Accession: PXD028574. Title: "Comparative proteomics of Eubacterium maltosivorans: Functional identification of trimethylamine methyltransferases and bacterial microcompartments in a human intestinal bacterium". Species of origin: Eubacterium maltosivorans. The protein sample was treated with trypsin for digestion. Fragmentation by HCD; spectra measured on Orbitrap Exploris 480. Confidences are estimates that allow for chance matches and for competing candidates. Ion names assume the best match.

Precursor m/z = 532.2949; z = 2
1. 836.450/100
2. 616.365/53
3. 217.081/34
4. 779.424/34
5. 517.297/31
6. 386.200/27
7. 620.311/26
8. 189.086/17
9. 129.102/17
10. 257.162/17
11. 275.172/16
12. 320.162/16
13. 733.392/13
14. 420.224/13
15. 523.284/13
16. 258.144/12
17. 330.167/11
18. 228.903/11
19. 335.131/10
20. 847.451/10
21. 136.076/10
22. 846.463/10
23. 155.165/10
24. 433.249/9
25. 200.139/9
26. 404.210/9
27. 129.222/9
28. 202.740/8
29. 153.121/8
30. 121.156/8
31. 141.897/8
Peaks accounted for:
  275.172 y2 +QK
  404.210 y3 +E
  517.297 y4 +L
  616.365 y5 +V
  779.424 y6 +Y
  836.450 y7 +G
  129.102 y1-18
  257.162 y2-18
  258.144 y2-17
  386.200 y3-18
  200.139 a3
  523.284 parent-18^2
  320.162 int GYV
  136.076 imm(Y)
Sequences that fit:
1. GGIGYVLEQK (confident)
Modified residues: none; Molecular formula: C48H78N12O15; Monoisotopic mass: 1062.5710 Da; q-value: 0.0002